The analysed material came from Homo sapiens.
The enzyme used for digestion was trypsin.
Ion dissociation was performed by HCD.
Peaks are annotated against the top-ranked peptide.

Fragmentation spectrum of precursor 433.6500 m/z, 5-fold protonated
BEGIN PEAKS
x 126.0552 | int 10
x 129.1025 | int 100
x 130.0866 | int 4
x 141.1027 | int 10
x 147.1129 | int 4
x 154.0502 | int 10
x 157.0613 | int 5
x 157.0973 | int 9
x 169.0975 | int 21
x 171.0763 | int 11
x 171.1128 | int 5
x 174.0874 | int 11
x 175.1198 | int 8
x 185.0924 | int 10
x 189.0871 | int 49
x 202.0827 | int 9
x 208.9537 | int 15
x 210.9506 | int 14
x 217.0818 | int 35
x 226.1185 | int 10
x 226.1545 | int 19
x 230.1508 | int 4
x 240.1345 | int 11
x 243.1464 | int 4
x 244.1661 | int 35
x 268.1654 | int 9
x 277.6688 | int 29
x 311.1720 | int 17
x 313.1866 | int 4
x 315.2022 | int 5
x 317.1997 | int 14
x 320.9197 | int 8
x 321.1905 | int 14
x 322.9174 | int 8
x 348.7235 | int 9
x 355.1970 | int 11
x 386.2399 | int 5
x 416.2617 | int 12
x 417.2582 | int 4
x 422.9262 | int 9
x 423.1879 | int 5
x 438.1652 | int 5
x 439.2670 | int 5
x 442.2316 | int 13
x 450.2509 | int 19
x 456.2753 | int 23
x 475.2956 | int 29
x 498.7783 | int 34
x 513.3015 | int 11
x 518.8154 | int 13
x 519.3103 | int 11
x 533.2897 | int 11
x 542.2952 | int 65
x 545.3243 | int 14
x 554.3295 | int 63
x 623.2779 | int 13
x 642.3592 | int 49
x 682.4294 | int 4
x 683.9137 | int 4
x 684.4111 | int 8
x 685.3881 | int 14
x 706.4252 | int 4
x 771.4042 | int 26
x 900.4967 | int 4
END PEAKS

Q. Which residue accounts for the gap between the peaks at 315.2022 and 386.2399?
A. The residue matching the gap of 71.0377 is alanine (A), residue mass 71.0371.

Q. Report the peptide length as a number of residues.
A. Its length is 22 residues.

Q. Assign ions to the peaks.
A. y1-H2O 129.1025 | y1-NH3 130.0866 | y1 147.1129 | a2 174.0874 | b2 202.0827 | y2-H2O 226.1545 | internal PAA 240.1345 | y2 244.1661 | internal PAV 268.1654 | y6++ 277.6688 | internal PAAA 311.1720 | internal KSP 313.1866 | y3 315.2022 | y10+++ 317.1997 | internal SPAV 355.1970 | y4 386.2399 | y14+++ 456.2753 | y10++ 475.2956 | y11++ 518.8154 | y17+++ 545.3243 | y6 554.3295 | y7 682.4294 | y14++ 683.9137

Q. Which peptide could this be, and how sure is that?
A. NSSNKPAVTTKSPAVKPAAAPK (99%)

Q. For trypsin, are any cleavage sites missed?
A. Missed cleavage count: 1; located after K11.

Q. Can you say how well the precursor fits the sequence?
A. With a calculated m/z of 433.6475, the error comes to +5.7 ppm.

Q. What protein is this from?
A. Nucleolar and coiled-body phosphoprotein 1 (NOLC1, Q14978), residues 386 to 407.